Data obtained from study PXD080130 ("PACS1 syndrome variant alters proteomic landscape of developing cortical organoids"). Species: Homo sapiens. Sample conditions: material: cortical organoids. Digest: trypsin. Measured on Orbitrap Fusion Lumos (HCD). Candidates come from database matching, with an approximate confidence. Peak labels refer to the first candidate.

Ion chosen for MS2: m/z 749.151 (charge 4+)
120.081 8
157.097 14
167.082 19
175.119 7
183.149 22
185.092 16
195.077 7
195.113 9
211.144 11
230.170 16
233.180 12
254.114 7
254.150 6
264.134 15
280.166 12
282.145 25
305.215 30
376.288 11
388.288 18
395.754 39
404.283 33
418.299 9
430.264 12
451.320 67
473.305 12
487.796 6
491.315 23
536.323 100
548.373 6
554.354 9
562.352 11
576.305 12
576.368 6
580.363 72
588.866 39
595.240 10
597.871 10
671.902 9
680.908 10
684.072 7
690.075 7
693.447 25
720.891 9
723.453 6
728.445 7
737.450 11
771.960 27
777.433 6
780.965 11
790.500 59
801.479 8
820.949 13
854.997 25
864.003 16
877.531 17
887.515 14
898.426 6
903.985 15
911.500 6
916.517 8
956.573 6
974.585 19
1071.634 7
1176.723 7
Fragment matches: 451.320 y1 +K[TMTpro]; 580.363 y2 +E; 693.447 y3 +L; 790.500 y4 +P; 395.754 y4^2+; 877.531 y5 +S; 974.585 y6 +P; 487.796 y6^2+; 1071.634 y7 +P; 536.323 y7^2+; 404.283 b1 +[TMTpro]-V; 491.315 b2 +S; 554.354 b5^2+ +PSK[TMTpro]; 562.352 y2-H2O; 430.264 y5-H2O^2+; 956.573 y6-H2O; 473.305 b2-H2O; 1176.723 b6-H3PO4; 588.866 b6-H3PO4^2+; 680.908 b8-H3PO4^2+; 720.891 b8-H2O^2+; 737.450 b9-H3PO4^2+; 777.433 b9-H2O^2+; 820.949 b10-H3PO4^2+; 376.288 a1; 157.097 internal-SP-CO; 167.082 internal-SP-H2O; 183.149 internal-PL-CO; 185.092 internal-SP; 195.113 internal-PP; 211.144 internal-PL; 264.134 internal-PSP-H2O; 282.145 internal-PSP; 305.215 cleaved tag
First choice: [TMTpro]-VSPSK[TMTpro]S[Phospho]PSLS[Phospho]PSPPSPLEK[TMTpro] (confidence 0.45) / [TMTpro]-VSPSK[TMTpro]S[Phospho]PSLSPS[Phospho]PPSPLEK[TMTpro] (confidence 0.35) / [TMTpro]-VSPSK[TMTpro]S[Phospho]PS[Phospho]LSPSPPSPLEK[TMTpro] (confidence 0.10)
Same sequence; the site is what is uncertain.
From protein: Microtubule-associated protein 1B (MAP1B, P46821) | Location: 1251-1269